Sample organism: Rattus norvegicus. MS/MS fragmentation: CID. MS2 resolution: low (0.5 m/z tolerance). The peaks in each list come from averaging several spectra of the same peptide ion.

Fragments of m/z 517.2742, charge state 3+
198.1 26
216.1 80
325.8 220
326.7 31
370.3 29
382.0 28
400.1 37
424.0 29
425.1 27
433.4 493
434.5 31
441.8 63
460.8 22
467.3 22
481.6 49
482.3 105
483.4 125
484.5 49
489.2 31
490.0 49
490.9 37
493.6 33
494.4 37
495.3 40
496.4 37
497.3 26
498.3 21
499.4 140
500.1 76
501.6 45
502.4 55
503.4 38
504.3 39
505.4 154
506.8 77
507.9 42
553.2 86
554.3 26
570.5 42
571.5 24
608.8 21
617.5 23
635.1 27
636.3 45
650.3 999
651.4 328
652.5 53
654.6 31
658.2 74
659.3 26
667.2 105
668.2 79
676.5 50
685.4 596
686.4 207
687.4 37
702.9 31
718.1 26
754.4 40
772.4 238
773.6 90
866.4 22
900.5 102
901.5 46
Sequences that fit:
1. RNVLSDSKPAGYSR | very high
Elemental formula: C65H108N22O22; Calculated mass: 1548.8009 Da; Share of listed intensity explained: 66%; Protein match: Coronin-1B (Coro1b, O89046); Position in protein: 409-422
Matched peaks:
ion	m/z
y4	482.3
y5	553.2
y6	650.3
y6++	325.8
y8++	433.4
b3	370.3
b4	483.4
b6	685.4
b7	772.4
b8	900.5
b9++	499.4
b7-H2O	754.4
b4 M+1	484.5
y6 M+1	651.4
b6 M+1	686.4
b7 M+1	773.6
b8 M+1	901.5